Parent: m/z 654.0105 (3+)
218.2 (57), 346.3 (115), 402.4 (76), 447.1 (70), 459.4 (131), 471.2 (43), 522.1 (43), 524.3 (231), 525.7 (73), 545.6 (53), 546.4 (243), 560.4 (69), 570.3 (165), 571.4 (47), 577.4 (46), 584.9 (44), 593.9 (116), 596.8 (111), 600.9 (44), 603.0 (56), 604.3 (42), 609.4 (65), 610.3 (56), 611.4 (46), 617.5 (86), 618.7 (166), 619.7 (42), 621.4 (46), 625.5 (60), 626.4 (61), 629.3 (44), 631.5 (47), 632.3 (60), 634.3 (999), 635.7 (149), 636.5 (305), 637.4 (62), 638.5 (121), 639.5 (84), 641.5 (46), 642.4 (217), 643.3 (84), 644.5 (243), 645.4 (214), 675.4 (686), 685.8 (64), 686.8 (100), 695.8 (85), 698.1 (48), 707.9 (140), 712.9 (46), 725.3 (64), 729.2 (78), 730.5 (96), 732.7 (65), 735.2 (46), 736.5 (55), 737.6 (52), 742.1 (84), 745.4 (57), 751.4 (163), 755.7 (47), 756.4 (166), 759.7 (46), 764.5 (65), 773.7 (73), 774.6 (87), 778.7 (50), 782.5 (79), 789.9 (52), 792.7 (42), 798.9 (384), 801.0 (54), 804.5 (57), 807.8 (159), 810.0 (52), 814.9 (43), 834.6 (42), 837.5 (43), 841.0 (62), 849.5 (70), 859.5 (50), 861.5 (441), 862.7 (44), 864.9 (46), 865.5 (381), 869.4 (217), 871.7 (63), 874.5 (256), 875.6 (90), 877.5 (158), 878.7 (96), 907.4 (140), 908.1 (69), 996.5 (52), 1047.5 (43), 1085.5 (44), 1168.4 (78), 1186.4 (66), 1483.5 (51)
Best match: LVEEVGEISETVESLQAK - firm, 99%
Modifications: none | Calculated monoisotopic mass: 1959.0048 Da | Bonds covered: 14 of 17 | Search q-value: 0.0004 | Order not shown by the fragments: L1-V2, G6-E7, S9-E10
Labelled peaks: 634.3 b12-H2O++ | 675.4 y6 | 798.9 b15-H2O++ | 865.5 y16-H2O++ | 874.5 y16++ | 546.4 y5 | 869.4 b8 | 756.4 b7 | 570.3 b5 | 751.4 b14++ | 807.8 b15++ | 707.9 b13++ | 907.4 b17++ | 459.4 y4 | 593.9 b11++ or y11-H2O++ | 346.3 y3 | 686.8 y13-H2O++ | 774.6 y7 | 695.8 y13++ | 609.4 b6-H2O | 745.4 y14++ | 218.2 y2 | 603.0 y11++ | 810.0 y15++ | 571.4 b5 13C | 1085.5 b10

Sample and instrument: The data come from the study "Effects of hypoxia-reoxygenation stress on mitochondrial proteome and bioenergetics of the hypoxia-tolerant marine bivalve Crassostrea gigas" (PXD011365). Organism(s): Magallana gigas. Recorded for this sample: material: gill mitochondria. The proteins underwent trypsin digestion. Frag. method: CID. Expect fragment mass errors of up to 0.5 m/z.